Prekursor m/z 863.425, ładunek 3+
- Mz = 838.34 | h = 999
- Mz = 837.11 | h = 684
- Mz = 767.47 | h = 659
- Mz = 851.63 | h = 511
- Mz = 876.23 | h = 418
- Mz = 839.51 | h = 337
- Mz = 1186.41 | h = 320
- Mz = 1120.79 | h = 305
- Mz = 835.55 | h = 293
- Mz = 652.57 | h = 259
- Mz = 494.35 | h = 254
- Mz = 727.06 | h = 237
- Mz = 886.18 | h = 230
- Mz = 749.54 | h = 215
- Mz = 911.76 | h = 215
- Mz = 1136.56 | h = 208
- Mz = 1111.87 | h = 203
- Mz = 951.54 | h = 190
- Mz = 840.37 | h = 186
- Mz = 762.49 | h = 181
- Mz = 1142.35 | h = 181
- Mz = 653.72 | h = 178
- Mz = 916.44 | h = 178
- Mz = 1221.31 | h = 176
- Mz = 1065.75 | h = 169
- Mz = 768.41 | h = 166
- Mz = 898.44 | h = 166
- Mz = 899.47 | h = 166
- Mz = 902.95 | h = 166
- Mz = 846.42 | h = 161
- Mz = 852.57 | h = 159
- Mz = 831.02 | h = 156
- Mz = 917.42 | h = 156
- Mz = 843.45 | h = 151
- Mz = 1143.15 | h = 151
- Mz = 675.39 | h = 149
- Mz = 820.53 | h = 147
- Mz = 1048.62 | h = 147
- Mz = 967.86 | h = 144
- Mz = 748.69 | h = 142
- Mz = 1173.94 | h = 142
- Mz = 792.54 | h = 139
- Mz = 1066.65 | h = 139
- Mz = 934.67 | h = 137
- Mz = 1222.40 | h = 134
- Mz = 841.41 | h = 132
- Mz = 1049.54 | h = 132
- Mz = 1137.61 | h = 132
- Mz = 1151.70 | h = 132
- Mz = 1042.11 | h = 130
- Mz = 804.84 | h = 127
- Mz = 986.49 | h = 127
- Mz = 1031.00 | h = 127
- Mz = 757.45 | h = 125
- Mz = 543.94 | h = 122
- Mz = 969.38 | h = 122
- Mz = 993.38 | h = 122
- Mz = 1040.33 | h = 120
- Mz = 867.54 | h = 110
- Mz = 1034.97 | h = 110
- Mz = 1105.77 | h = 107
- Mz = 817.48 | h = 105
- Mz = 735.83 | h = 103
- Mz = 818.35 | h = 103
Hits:
1. TWSLNSQVSTSNFANLADGTYIAK 90%
Explained intensity: 51%; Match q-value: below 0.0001; Order not fixed by the main ion series: T1-Q7, S9-F13, G19-T20, Y21-I22, A23-K24
Fragment annotation:
- Mz = 838.34 | h = 999 | id = y8
- Mz = 837.11 | h = 684 | id = y16^2
- Mz = 767.47 | h = 659 | id = y7
- Mz = 851.63 | h = 511 | id = n/a
- Mz = 876.23 | h = 418 | id = b16^2
- Mz = 839.51 | h = 337 | id = y8 M+1
- Mz = 1186.41 | h = 320 | id = b22^2
- Mz = 1120.79 | h = 305 | id = b21-H2O^2
- Mz = 835.55 | h = 293 | id = n/a
- Mz = 652.57 | h = 259 | id = y6
- Mz = 494.35 | h = 254 | id = y4
- Mz = 727.06 | h = 237 | id = b13^2
- Mz = 886.18 | h = 230 | id = n/a
- Mz = 749.54 | h = 215 | id = n/a
- Mz = 911.76 | h = 215 | id = b17^2
- Mz = 1136.56 | h = 208 | id = y11
- Mz = 1111.87 | h = 203 | id = n/a
- Mz = 951.54 | h = 190 | id = y9
- Mz = 840.37 | h = 186 | id = n/a
- Mz = 762.49 | h = 181 | id = b14^2
- Mz = 1142.35 | h = 181 | id = n/a
- Mz = 653.72 | h = 178 | id = n/a
- Mz = 916.44 | h = 178 | id = b8
- Mz = 1221.31 | h = 176 | id = n/a
- Mz = 1065.75 | h = 169 | id = y10
- Mz = 768.41 | h = 166 | id = y7 M+1
- Mz = 898.44 | h = 166 | id = b8-H2O
- Mz = 899.47 | h = 166 | id = b8-NH3
- Mz = 902.95 | h = 166 | id = n/a
- Mz = 846.42 | h = 161 | id = n/a
- Mz = 852.57 | h = 159 | id = n/a
- Mz = 831.02 | h = 156 | id = n/a
- Mz = 917.42 | h = 156 | id = n/a
- Mz = 843.45 | h = 151 | id = n/a
- Mz = 1143.15 | h = 151 | id = n/a
- Mz = 675.39 | h = 149 | id = n/a
- Mz = 820.53 | h = 147 | id = n/a
- Mz = 1048.62 | h = 147 | id = n/a
- Mz = 967.86 | h = 144 | id = n/a
- Mz = 748.69 | h = 142 | id = n/a
- Mz = 1173.94 | h = 142 | id = n/a
- Mz = 792.54 | h = 139 | id = n/a
- Mz = 1066.65 | h = 139 | id = y10 M+1
- Mz = 934.67 | h = 137 | id = n/a
- Mz = 1222.40 | h = 134 | id = n/a
- Mz = 841.41 | h = 132 | id = n/a
- Mz = 1049.54 | h = 132 | id = n/a
- Mz = 1137.61 | h = 132 | id = y11 M+1
- Mz = 1151.70 | h = 132 | id = n/a
- Mz = 1042.11 | h = 130 | id = n/a
- Mz = 804.84 | h = 127 | id = n/a
- Mz = 986.49 | h = 127 | id = b9-NH3
- Mz = 1031.00 | h = 127 | id = n/a
- Mz = 757.45 | h = 125 | id = n/a
- Mz = 543.94 | h = 122 | id = n/a
- Mz = 969.38 | h = 122 | id = n/a
- Mz = 993.38 | h = 122 | id = n/a
- Mz = 1040.33 | h = 120 | id = n/a
- Mz = 867.54 | h = 110 | id = n/a
- Mz = 1034.97 | h = 110 | id = n/a
- Mz = 1105.77 | h = 107 | id = n/a
- Mz = 817.48 | h = 105 | id = b7
- Mz = 735.83 | h = 103 | id = n/a
- Mz = 818.35 | h = 103 | id = n/a

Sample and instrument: Species in the dataset: Bathymodiolus thermophilus and Bathymodiolus azoricus. Experimental condition: material: gill tissue. Digested with trypsin. Expect fragment mass errors of up to 0.5 m/z.